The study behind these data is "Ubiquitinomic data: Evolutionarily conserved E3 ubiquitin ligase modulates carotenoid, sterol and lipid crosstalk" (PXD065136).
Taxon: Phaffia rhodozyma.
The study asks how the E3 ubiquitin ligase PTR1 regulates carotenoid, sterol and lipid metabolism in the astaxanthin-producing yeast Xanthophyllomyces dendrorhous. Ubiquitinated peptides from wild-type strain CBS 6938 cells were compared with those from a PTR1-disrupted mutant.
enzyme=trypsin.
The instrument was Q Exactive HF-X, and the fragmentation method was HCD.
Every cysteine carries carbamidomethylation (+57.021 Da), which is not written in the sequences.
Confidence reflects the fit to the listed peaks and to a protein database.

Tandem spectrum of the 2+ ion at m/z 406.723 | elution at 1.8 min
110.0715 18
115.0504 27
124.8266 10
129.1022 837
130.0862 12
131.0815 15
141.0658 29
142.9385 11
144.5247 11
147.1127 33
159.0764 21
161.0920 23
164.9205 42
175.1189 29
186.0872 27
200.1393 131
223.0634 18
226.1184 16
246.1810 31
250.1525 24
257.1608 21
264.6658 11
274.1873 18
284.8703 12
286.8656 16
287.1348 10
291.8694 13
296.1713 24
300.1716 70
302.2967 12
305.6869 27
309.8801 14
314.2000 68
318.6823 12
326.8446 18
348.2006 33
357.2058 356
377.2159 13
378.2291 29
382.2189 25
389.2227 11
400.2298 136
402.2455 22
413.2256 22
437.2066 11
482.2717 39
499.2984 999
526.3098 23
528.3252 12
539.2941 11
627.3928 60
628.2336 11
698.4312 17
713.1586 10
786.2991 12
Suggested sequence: TGQLTHR (tentative)
Observed mass: 811.431 Da
Annotation:
110.0715 18 H immonium
115.0504 27 ?
124.8266 10 ?
129.1022 837 ?
130.0862 12 ?
131.0815 15 a2+
141.0658 29 b2-H2O+
142.9385 11 ?
144.5247 11 ?
147.1127 33 ?
159.0764 21 b2+
161.0920 23 ?
164.9205 42 ?
175.1189 29 y1+
186.0872 27 ?
200.1393 131 ?
223.0634 18 ?
226.1184 16 ?
246.1810 31 ?
250.1525 24 ?
257.1608 21 ?
264.6658 11 ?
274.1873 18 ?
284.8703 12 ?
286.8656 16 ?
287.1348 10 b3+
291.8694 13 ?
296.1713 24 ?
300.1716 70 ?
302.2967 12 ?
305.6869 27 ?
309.8801 14 ?
314.2000 68 ?
318.6823 12 y5-H2O++
326.8446 18 ?
348.2006 33 ?
357.2058 356 ?
377.2159 13 ?
378.2291 29 ?
382.2189 25 ?
389.2227 11 ?
400.2298 136 ?
402.2455 22 ?
413.2256 22 y3+
437.2066 11 ?
482.2717 39 ?
499.2984 999 ?
526.3098 23 y4+
528.3252 12 ?
539.2941 11 ?
627.3928 60 ?
628.2336 11 ?
698.4312 17 ?
713.1586 10 ?
786.2991 12 ?
Looks chimeric with: GGAKPQRV [z=2] - b2+ 115.05, b3+ 186.09, y2+ 274.19, y3+ 402.25, y4+ 499.30, b6+ 539.29, y5+ 627.39, y6+ 698.43